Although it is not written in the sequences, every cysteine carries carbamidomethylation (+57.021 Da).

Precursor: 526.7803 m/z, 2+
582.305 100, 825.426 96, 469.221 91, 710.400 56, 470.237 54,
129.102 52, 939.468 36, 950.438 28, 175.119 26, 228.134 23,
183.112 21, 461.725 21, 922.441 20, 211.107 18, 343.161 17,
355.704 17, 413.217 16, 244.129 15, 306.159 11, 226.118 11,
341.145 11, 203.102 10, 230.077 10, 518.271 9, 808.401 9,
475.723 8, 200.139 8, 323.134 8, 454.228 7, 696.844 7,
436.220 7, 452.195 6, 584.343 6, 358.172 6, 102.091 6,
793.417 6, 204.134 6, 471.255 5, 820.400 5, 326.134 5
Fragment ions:
ion	m/z
y1	175.119
a2	200.139
b2-NH3	211.107
b2	228.134
int. ND	230.077
int. DK	244.129
y2	306.159
b3-NH3	326.134
b3	343.161
y5++	355.704
int. NDK	358.172
y6++	413.217
y3-NH3	452.195
b4-NH3	454.228
y7-NH3++	461.725
y3	469.221
y7++	470.237
b4	471.255
precursor-NH3++	518.271
y4	582.305
b5	584.343
y5	710.400
y6-NH3	808.401
y6	825.426
y7-NH3	922.441
y7	939.468
Putative peptide: LNDKIYMR
Conf.: 99%
Modified residues: none; Elemental formula: C46H77N13O13S; Monoisotopic mass: 1051.5485 Da; Mass error: -2.3 ppm; Explained intensity: 79%; Backbone bonds with an ion: 7 of 7; Observed mass: 1051.546 Da; Stretches of unproven order: none

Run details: Source organism: Flavobacterium johnsoniae UW101. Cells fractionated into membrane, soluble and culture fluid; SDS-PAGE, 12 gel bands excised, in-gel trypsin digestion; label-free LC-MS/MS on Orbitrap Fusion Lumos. Recorded for this sample: strain: UW101; extract: SDS-PAGE gel bands, trypsin digest. Digestion: trypsin. The measurements were made on Orbitrap Fusion Lumos.